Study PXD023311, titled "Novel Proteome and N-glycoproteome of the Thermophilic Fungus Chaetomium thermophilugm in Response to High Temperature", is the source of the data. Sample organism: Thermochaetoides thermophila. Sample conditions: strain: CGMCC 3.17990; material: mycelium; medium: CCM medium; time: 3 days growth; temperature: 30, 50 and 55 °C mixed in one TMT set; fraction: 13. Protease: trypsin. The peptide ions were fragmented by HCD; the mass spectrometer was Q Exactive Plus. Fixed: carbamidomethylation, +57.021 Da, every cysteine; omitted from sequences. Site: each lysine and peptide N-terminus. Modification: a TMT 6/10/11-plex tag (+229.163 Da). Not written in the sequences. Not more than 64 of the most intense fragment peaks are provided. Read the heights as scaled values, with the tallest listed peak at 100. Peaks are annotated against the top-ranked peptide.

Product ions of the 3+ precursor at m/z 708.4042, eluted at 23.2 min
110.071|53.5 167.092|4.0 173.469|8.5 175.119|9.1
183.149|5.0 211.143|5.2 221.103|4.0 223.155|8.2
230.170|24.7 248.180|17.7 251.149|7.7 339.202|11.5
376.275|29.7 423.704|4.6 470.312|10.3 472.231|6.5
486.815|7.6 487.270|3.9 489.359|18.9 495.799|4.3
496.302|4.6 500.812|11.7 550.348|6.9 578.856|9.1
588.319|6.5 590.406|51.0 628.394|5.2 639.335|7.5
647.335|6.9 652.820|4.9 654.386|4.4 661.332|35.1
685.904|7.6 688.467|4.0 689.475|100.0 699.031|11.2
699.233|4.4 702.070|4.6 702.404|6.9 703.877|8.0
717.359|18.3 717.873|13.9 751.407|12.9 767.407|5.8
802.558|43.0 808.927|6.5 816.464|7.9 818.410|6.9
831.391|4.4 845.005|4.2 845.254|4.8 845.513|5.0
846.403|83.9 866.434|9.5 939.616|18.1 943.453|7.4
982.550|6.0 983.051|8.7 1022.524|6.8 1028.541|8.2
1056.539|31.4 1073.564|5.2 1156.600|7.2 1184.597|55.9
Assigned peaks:
y1: 376.275
y2: 489.359
y3: 590.406
y4: 689.475
y5: 802.558
y6: 939.616
y6^2: 470.312
b2: 487.270
b3: 588.319
b4: 717.359
b5: 846.403
b6: 943.453
b7: 1056.539
b8: 1184.597
b9^2: 661.332
b10^2: 717.873
b11^2: 767.407
b9-17^2: 652.820
b12-18^2: 808.927
a5: 818.410
a7: 1028.541
a8: 1156.600
precursor-18^3: 702.404
internal-PL-28: 183.149
internal-PL: 211.143
internal-HI-28: 223.155
internal-HI: 251.149
internal-PLQ: 339.202
imm(H): 110.071
tag ion: 230.170
Best hit: EQTEEPLQHIVTLK
Confidence in the match: very strong, 99%
Formula: C89[13C]8H161N21[15N]2O29 | Calculated monoisotopic mass: 2122.2040 Da | Protein: Uncharacterized protein (CTHT_0023390, G0S4S8) | Position in protein: 536-549 | Measured neutral mass: 2122.191 Da | Stretches of unproven order: E1-Q2